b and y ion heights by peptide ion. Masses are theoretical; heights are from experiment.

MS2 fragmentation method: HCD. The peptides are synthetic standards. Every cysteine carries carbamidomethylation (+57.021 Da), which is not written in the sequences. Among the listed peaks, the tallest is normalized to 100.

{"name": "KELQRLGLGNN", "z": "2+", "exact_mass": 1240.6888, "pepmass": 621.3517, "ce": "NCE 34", "MZ": [133.061, 247.104, 258.145, 304.125, 371.229, 413.251, 417.209, 469.793, 474.231, 498.303, 499.287, 555.325, 587.315, 655.389, 743.416, 768.473, 825.494, 871.474, 938.578, 984.559, 995.600, 1109.643, 1113.601], "intensity": [44, 20, 20, 13, 16, 7, 7, 16, 9, 13, 2, 49, 9, 24, 27, 16, 18, 40, 20, 100, 20, 13, 76], "ion": ["y1", "y2", "b2", "y3", "b3", "b7^2", "y4", "b8^2", "y5", "b9^2", "b4", "b10^2", "y6", "b5", "y7", "b6", "b7", "y8", "b8", "y9", "b9", "b10", "y10"]}

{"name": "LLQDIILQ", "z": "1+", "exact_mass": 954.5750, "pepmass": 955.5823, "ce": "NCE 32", "MZ": [147.076, 227.175, 260.160, 355.234, 470.261, 486.329, 583.345, 696.429, 809.513], "intensity": [6, 24, 9, 15, 100, 2, 60, 19, 2], "ion": ["y1", "b2", "y2", "b3", "b4", "y4", "b5", "b6", "b7"]}

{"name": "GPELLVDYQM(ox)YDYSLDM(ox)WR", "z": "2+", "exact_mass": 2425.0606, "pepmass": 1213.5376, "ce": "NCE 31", "MZ": [155.081, 175.119, 284.124, 361.198, 397.208, 508.234, 510.292, 609.361, 623.261, 724.388, 736.345, 823.377, 887.451, 986.440, 1101.467, 1264.530, 1411.566, 1539.624, 1690.730, 1702.688, 1817.715], "intensity": [32, 22, 100, 20, 71, 34, 68, 39, 17, 8, 14, 27, 12, 38, 32, 31, 29, 17, 13, 20, 25], "ion": ["b2", "y1", "b3", "y2", "b4", "y3", "b5", "b6", "y4", "b7", "y5", "y6", "b8", "y7", "y8", "y9", "y10", "y11", "b14", "y12", "y13"]}

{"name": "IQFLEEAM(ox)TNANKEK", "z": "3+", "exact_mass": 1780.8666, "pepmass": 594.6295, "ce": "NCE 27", "MZ": [147.113, 242.150, 389.218, 511.750, 518.293, 576.272, 640.793, 697.335, 703.373, 770.869, 804.421, 834.898, 951.456, 1022.494, 1151.536, 1280.579], "intensity": [3, 30, 5, 3, 1, 7, 11, 18, 2, 100, 6, 18, 2, 4, 4, 3], "ion": ["y1", "b2", "b3", "y9^2", "y4", "y10^2", "y11^2", "y12^2", "y6", "y13^2", "y7", "y14^2", "y8", "y9", "y10", "y11"]}

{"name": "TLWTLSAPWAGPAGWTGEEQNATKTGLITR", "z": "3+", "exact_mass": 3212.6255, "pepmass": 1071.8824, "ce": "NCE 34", "MZ": [175.119, 215.139, 276.167, 389.251, 401.218, 502.266, 502.335, 559.356, 615.350, 660.404, 666.367, 702.382, 759.400, 773.419, 788.499, 809.923, 889.547, 902.963, 931.474, 960.584, 1015.519, 1044.029, 1074.627, 1079.548, 1172.588, 1202.685, 1221.114, 1256.633, 1300.149, 1331.728, 1460.770, 1517.792, 1618.839, 1804.919, 1861.940], "intensity": [32, 65, 41, 30, 43, 41, 8, 57, 11, 78, 16, 11, 11, 11, 38, 19, 46, 5, 27, 30, 49, 97, 32, 51, 19, 38, 100, 11, 11, 46, 14, 70, 57, 14, 16], "ion": ["y1", "b2", "y2", "y3", "b3", "b4", "y4", "y5", "b5", "y6", "y12^2", "b6", "y14^2", "b7", "y7", "y15^2", "y8", "y16^2", "y17^2", "y9", "y19^2", "y20^2", "y10", "y21^2", "y22^2", "y11", "y23^2", "y24^2", "y25^2", "y12", "y13", "y14", "y15", "y16", "y17"]}

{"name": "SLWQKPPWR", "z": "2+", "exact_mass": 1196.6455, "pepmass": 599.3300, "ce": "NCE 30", "MZ": [175.119, 201.123, 387.203, 406.232, 458.251, 499.272, 515.261, 555.304, 555.814, 683.399, 740.409, 811.457, 997.537], "intensity": [6, 8, 12, 1, 6, 37, 7, 100, 4, 35, 2, 25, 14], "ion": ["y1", "b2", "b3", "y6^2", "y3", "y7^2", "b4", "y4", "y8^2", "y5", "b6", "y6", "y7"]}

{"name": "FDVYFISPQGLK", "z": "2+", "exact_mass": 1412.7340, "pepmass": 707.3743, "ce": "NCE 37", "MZ": [147.113, 260.197, 263.103, 317.218, 362.171, 445.277, 525.234, 542.330, 629.362, 742.446, 889.514, 1052.578, 1151.646], "intensity": [8, 3, 100, 26, 28, 7, 3, 93, 62, 31, 33, 19, 2], "ion": ["y1", "y2", "b2", "y3", "b3", "y4", "b4", "y5", "y6", "y7", "y8", "y9", "y10"]}

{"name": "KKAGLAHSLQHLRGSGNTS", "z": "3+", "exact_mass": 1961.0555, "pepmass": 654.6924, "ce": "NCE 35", "MZ": [106.050, 129.102, 207.098, 257.197, 285.192, 328.234, 353.722, 397.238, 453.780, 464.733, 498.340, 517.809, 528.763, 569.377, 585.305, 586.338, 628.821, 642.880, 678.317, 697.350, 706.436, 720.931, 732.869, 789.411, 791.401, 793.468, 817.922, 821.468, 853.440, 878.490, 917.488, 928.460, 929.014, 1034.611, 1056.518, 1169.602, 1256.634, 1393.693], "intensity": [11, 72, 14, 15, 2, 5, 5, 7, 7, 7, 3, 11, 2, 7, 3, 19, 7, 3, 13, 19, 7, 4, 13, 5, 16, 4, 22, 5, 100, 38, 58, 28, 4, 5, 15, 10, 12, 4], "ion": ["y1", "b2^2", "y2", "b2", "b6^2", "b3", "b7^2", "b8^2", "b9^2", "y9^2", "b5", "b10^2", "y10^2", "b6", "y11^2", "b11^2", "y12^2", "b12^2", "y7", "y13^2", "b7", "b13^2", "y14^2", "y15^2", "y8", "b8", "y16^2", "b16^2", "y17^2", "b17^2", "y18^2", "y9", "b18^2", "b10", "y10", "y11", "y12", "y13"]}

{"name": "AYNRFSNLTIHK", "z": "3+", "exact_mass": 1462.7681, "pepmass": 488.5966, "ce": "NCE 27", "MZ": [147.113, 235.108, 249.655, 253.130, 284.172, 306.197, 363.219, 370.180, 397.256, 406.735, 427.201, 483.743, 498.303, 505.252, 534.267, 558.320, 611.388, 615.341, 652.320, 659.339, 696.873, 725.430, 739.352, 812.462, 853.395, 959.531, 966.479, 1180.611], "intensity": [4, 9, 2, 2, 13, 3, 1, 2, 8, 1, 4, 3, 27, 5, 3, 4, 10, 100, 3, 2, 39, 7, 5, 3, 18, 1, 2, 2], "ion": ["y1", "b2", "y4^2", "b4^2", "y2", "y5^2", "y6^2", "b6^2", "y3", "y7^2", "b7^2", "b8^2", "y4", "b4", "b9^2", "y9^2", "y5", "y10^2", "b5", "b11^2", "y11^2", "y6", "b6", "y7", "b7", "y8", "b8", "b10"]}

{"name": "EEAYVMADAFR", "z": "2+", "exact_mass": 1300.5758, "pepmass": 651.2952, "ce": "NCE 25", "MZ": [175.119, 259.092, 322.187, 330.130, 393.224, 405.202, 486.734, 493.193, 508.251, 579.289, 592.261, 710.329, 723.302, 809.397, 972.461, 1043.498], "intensity": [3, 21, 3, 24, 9, 2, 3, 11, 12, 36, 6, 100, 1, 66, 24, 23], "ion": ["y1", "b2", "y2", "b3", "y3", "y7^2", "y8^2", "b4", "y4", "y5", "b5", "y6", "b6", "y7", "y8", "y9"]}

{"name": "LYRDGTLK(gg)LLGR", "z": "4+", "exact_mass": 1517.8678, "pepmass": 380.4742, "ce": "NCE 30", "MZ": [173.116, 175.119, 229.658, 232.140, 277.155, 345.224, 350.727, 353.680, 407.269, 410.222, 433.256, 458.309, 531.291, 548.283, 605.304, 700.446, 706.352, 819.436], "intensity": [1, 14, 3, 56, 1, 100, 4, 1, 3, 1, 2, 100, 3, 2, 4, 8, 38, 11], "ion": ["y3^2", "y1", "y4^2", "y2", "b2", "y3", "y5^2", "b6^2", "y6^2", "b7^2", "b3", "y4", "b8^2", "b4", "b5", "y5", "b6", "b7"]}

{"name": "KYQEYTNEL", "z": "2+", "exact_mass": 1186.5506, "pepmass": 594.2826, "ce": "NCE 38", "MZ": [132.102, 275.137, 292.166, 420.224, 549.267, 712.330, 813.378, 927.421], "intensity": [100, 14, 29, 45, 51, 43, 14, 36], "ion": ["y1", "b4^2", "b2", "b3", "b4", "b5", "b6", "b7"]}

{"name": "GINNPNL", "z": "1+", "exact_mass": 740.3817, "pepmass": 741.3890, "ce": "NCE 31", "MZ": [171.113, 246.145, 285.156, 343.198, 399.199, 457.241, 496.251, 571.283, 610.294], "intensity": [2, 4, 7, 100, 19, 15, 7, 6, 5], "ion": ["b2", "y2", "b3", "y3", "b4", "y4", "b5", "y5", "b6"]}

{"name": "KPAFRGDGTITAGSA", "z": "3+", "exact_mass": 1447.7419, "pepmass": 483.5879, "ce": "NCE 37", "MZ": [177.087, 226.155, 234.108, 297.192, 386.709, 415.219, 465.743, 522.285, 572.809, 608.328, 636.838, 772.410, 930.479, 1043.563], "intensity": [100, 12, 11, 4, 4, 5, 75, 48, 55, 15, 17, 10, 24, 20], "ion": ["y2", "b2", "y3", "b3", "b7^2", "b8^2", "b9^2", "b10^2", "b11^2", "b12^2", "b13^2", "b7", "b9", "b10"]}